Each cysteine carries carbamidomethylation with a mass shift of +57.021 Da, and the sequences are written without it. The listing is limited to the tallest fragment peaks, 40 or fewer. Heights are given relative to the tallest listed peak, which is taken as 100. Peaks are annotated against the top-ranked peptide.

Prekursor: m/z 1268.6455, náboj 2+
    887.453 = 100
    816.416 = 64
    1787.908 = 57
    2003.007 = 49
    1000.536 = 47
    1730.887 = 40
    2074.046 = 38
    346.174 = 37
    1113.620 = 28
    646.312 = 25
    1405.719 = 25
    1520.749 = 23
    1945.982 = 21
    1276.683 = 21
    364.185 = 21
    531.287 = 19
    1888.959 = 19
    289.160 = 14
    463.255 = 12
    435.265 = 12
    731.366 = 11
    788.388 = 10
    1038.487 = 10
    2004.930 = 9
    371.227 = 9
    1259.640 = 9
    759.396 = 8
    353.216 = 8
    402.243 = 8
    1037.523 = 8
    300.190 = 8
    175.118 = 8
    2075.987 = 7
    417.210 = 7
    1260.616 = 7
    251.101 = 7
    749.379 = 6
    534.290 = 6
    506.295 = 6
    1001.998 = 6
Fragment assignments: 887.453 (y8) | 816.416 (y7) | 1787.908 (y16) | 2003.007 (y19) | 1000.536 (y9) | 1730.887 (y15) | 2074.046 (y20) | 346.174 (b3-H2O) | 1113.620 (y10) | 646.312 (y5) | 1405.719 (y12) | 1520.749 (y13) | 1945.982 (y18) | 1276.683 (y11) | 364.185 (b3) | 531.287 (y4) | 1888.959 (y17) | 289.160 (y2) | 463.255 (b4) | 731.366 (b8-H2O) | 788.388 (b9-H2O) | 371.227 (internal SLVA) | 1259.640 (precursor-H2O^2) | 759.396 (y6) | 402.243 (y3) | 1037.523 (y20^2) | 300.190 (internal SLV) | 175.118 (y1) | 251.101 (b2) | 749.379 (b8) | 534.290 (b5) | 506.295 (a5) | 1001.998 (y19^2)
First choice: YSLVAGGTGPLDEYLIAGLDEINR
Reliability: 99%
Modifications: none
Elemental formula: C113H178N28O38
Intensity explained: 93%
Cleavages seen: 21 of 23
Precursor neutral mass: 2535.276 Da
Order not shown by the fragments: Y1-S2, P10-L11

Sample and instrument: Enzymatic digestion was performed using trypsin. Instrument = Q Exactive; fragmentation = HCD.